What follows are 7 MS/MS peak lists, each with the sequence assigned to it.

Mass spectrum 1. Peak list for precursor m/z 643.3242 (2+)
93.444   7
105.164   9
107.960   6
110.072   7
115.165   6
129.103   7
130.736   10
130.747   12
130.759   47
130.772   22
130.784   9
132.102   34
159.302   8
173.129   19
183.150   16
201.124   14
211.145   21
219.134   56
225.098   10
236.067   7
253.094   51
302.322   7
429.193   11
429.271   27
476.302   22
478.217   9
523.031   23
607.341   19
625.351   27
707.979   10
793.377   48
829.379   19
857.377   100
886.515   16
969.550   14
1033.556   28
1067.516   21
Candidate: DHM(ox)LRGMPLSL
How sure: 0.95
Other possibilities: none found
Modifications: oxidation on M3 | Precursor neutral mass: 1284.634 Da
Matched peaks:
mz,ion
132.102,y1+
219.134,y2+
429.271,y4+
886.515,y8+
1033.556,y9+
253.094,b2+
857.377,b7+
429.193,b7++
1067.516,b9+
201.124,y2-H2O+
969.550,y9-CH4SO+
793.377,b7-CH4SO+
225.098,a2+
829.379,a7+
183.150,internal-PL-CO
211.145,internal-PL
110.072,imm. H

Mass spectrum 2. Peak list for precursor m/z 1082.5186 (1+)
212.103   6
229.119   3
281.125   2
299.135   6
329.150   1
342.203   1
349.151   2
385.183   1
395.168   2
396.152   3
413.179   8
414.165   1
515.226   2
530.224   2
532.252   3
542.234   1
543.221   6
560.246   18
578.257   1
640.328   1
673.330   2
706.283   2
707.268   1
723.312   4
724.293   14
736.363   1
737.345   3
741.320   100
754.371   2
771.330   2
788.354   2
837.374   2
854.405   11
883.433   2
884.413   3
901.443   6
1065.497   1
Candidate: EVIPNSNFY
How sure: 0.99
Other possibilities: none found
Modifications: none | Precursor neutral mass: 1081.511 Da
Matched peaks:
mz,ion
329.150,y2+
530.224,y4+
741.320,y6+
854.405,y7+
229.119,b2+
342.203,b3+
640.328,b6+
754.371,b7+
901.443,b8+
723.312,y6-H2O+
724.293,y6-NH3+
837.374,y7-NH3+
736.363,b7-H2O+
737.345,b7-NH3+
883.433,b8-H2O+
884.413,b8-NH3+
1065.497,prec-NH3+
212.103,internal-PN
281.125,internal-PNS-H2O
299.135,internal-PNS
349.151,internal-SNF
413.179,internal-PNSN
560.246,internal-PNSNF

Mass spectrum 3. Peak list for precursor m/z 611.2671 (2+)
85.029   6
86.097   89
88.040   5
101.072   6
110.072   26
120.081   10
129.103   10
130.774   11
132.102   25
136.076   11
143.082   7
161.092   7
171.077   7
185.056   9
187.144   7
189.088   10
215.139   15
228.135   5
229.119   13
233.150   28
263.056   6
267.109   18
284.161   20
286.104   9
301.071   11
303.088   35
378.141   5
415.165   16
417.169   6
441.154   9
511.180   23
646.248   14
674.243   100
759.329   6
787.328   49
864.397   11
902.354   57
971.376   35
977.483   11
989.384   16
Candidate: HEEDYLDSTL
How sure: 0.99
Other possibilities: none found
Modifications: none | Precursor neutral mass: 1220.520 Da
Matched peaks:
mz,ion
132.102,y1+
233.150,y2+
267.109,b2+
511.180,b4+
674.243,b5+
787.328,b6+
902.354,b7+
989.384,b8+
215.139,y2-H2O+
378.141,b3-H2O+
971.376,b8-H2O+
646.248,a5+
759.329,a6+
161.092,internal-ST-CO
171.077,internal-ST-H2O
189.088,internal-ST
229.119,internal-LD
86.097,imm. L/I
88.040,imm. D
110.072,imm. H
136.076,imm. Y

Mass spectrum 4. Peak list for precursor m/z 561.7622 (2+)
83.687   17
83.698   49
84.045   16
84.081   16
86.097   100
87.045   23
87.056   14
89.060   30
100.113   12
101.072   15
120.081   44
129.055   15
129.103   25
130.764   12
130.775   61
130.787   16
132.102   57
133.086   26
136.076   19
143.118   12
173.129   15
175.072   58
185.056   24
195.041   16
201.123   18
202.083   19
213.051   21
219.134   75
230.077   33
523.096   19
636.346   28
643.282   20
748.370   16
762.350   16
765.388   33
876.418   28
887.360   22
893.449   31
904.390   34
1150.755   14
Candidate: DNQERFNSL
How sure: 0.99
Other possibilities: none found
Modifications: none | Precursor neutral mass: 1121.510 Da
Matched peaks:
mz,ion
132.102,y1+
219.134,y2+
636.346,y5+
765.388,y6+
893.449,y7+
230.077,b2+
643.282,b5+
904.390,b7+
201.123,y2-H2O+
876.418,y7-NH3+
213.051,b2-NH3+
887.360,b7-NH3+
202.083,a2+
84.045,imm. E-H2O
86.097,imm. L/I
87.056,imm. N
101.072,imm. Q
120.081,imm. F

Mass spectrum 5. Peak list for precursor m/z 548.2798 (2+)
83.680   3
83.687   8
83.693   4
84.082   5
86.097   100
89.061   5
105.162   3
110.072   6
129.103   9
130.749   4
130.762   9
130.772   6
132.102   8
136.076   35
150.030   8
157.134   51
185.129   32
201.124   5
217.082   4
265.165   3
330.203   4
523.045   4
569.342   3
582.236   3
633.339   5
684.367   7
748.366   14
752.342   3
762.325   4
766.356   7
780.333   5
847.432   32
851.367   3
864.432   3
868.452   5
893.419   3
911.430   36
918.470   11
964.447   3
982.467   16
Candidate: LAYDRM(ox)PTL
How sure: 0.99
Other possibilities: none found
Modifications: oxidation on M6 | Precursor neutral mass: 1094.545 Da
Matched peaks:
mz,ion
132.102,y1+
330.203,y3+
633.339,y5+
748.366,y6+
911.430,y7+
982.467,y8+
185.129,b2+
766.356,b6+
569.342,y5-CH4SO+
684.367,y6-CH4SO+
847.432,y7-CH4SO+
893.419,y7-H2O+
918.470,y8-CH4SO+
157.134,a2+
582.236,internal-YDRM(ox)
86.097,imm. L/I
136.076,imm. Y

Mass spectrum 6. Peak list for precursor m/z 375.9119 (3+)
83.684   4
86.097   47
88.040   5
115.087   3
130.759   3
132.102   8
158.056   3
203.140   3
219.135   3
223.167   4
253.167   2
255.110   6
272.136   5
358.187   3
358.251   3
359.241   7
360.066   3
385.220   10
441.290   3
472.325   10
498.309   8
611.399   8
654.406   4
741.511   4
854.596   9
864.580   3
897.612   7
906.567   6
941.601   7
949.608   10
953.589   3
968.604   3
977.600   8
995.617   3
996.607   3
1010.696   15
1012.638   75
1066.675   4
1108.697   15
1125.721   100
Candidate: DRLLRIRAL
How sure: 0.99
Other possibilities: none found
Modifications: none | Precursor neutral mass: 1124.714 Da
Matched peaks:
mz,ion
132.102,y1+
203.140,y2+
359.241,y3+
472.325,y4+
741.511,y6+
854.596,y7+
1010.696,y8+
272.136,b2+
385.220,b3+
498.309,b4+
654.406,b5+
611.399,y5-NH3+
255.110,b2-NH3+
906.567,b7-NH3+
977.600,b8-NH3+
88.040,a1+
1125.721,prec+
86.097,imm. L/I

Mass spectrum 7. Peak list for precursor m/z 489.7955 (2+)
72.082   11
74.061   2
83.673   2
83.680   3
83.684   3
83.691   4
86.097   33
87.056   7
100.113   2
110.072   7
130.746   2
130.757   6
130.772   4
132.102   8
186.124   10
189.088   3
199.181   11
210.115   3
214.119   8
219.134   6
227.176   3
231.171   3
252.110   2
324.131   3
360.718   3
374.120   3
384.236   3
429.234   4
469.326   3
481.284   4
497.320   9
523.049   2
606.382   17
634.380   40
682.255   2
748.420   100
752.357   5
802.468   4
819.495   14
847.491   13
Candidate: IRNLHNVL
How sure: 0.98
Other possibilities: none found
Modifications: none | Precursor neutral mass: 977.576 Da
Matched peaks:
mz,ion
132.102,y1+
231.171,y2+
384.236,b3+
497.320,b4+
634.380,b5+
748.420,b6+
847.491,b7+
469.326,a4+
606.382,a5+
819.495,a7+
481.284,prec-NH3++
186.124,internal-NV-CO
214.119,internal-NV
252.110,internal-HN
72.082,imm. V
86.097,imm. L/I
87.056,imm. N
110.072,imm. H

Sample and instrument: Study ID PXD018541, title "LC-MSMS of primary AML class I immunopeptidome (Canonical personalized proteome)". Sample species: Homo sapiens. Keep in mind that nobody digested this sample with a protease before measuring it. Data were collected on Q Exactive HF.